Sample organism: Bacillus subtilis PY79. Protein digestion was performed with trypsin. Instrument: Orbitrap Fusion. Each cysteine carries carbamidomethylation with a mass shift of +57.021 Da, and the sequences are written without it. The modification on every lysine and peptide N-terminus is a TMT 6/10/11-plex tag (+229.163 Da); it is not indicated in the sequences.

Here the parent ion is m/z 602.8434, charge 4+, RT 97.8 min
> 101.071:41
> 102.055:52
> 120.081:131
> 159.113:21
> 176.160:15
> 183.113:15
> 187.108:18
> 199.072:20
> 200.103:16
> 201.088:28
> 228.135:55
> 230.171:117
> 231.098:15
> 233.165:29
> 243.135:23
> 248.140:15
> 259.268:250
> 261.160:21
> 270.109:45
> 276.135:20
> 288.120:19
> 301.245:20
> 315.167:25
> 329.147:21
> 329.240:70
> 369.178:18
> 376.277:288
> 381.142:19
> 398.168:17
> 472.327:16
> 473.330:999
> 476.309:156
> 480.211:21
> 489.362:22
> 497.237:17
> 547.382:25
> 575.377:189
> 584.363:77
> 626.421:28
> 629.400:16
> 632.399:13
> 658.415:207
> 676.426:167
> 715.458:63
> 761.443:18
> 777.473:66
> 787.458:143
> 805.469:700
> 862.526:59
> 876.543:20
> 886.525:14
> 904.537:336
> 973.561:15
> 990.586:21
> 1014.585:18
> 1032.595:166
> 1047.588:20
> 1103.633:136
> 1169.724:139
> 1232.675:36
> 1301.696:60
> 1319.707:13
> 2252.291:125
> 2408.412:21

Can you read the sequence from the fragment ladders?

The neutral mass calculated from the precursor m/z 602.8434 and charge 4+ is 2407.344 Da.

The y ladder begins at 19.018 (water plus a proton) and is read from the C-terminus:
y1 376.277: +357.259 = K(+229.16)
y2 473.330: +97.053 = P
y4 715.458: +242.128 = tentatively E + L/I, order unknown
y5 862.526: +147.068 = F
y6 990.586: +128.060 = Q
Step from the last y ion to MH+: 1417.77 = a gap that this step does not resolve

b-ion series, N-terminus onward, starting at 1.007 (a proton):
b1 329.240: +328.233 = V with the terminal +229.16
b2 476.309: +147.069 = F
b3 575.377: +99.068 = V
b4 676.426: +101.049 = T
b5 805.469: +129.043 = E
b6 904.537: +99.068 = V
b7 1032.595: +128.058 = Q
b8 1103.633: +71.038 = A
b9 1232.675: +129.042 = E
b10 1319.707: +87.032 = S

The complement of y 990.586 lies 99.07 from b 1319.707: V

Putting the steps together: VFVTEVQAESVQF{242.128}PK. This is not a full sequence.

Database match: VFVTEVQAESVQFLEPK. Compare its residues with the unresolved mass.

- LE: calculated 242.127, observed 242.128
Peptide mass: 2407.340 Da (calculated).

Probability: 99%
Ions assigned: 376.277 = y1+ +K | 473.330 = y2+ +P | 715.458 = y4+ +LE | 862.526 = y5+ +F | 990.586 = y6+ +Q | 329.240 = b1+ +V | 476.309 = b2+ +F | 575.377 = b3+ +V | 676.426 = b4+ +T | 805.469 = b5+ +E | 904.537 = b6+ +V | 1032.595 = b7+ +Q | 1103.633 = b8+ +A | 1232.675 = b9+ +E | 1319.707 = b10+ +S | 584.363 = y3-H2O+ | 973.561 = y6-NH3+ | 658.415 = b4-H2O+ | 787.458 = b5-H2O+ | 886.525 = b6-H2O+ | 1014.585 = b7-H2O+ | 1301.696 = b10-H2O+ | 301.245 = a1+ | 547.382 = a3+ | 777.473 = a5+ | 876.543 = a6+ | 159.113 = int. SV-CO | 187.108 = int. SV | 200.103 = int. QA | 201.088 = int. AE | 228.135 = int. VQ | 231.098 = int. TE | 233.165 = int. FL-CO | 243.135 = int. LE | 248.140 = int. QF-CO | 261.160 = int. FL | 270.109 = int. AES-H2O | 276.135 = int. QF | 288.120 = int. AES | 315.167 = int. SVQ | 329.147 = int. QAE | 101.071 = imm. Q | 102.055 = imm. E | 120.081 = imm. F | 230.171 = whole tag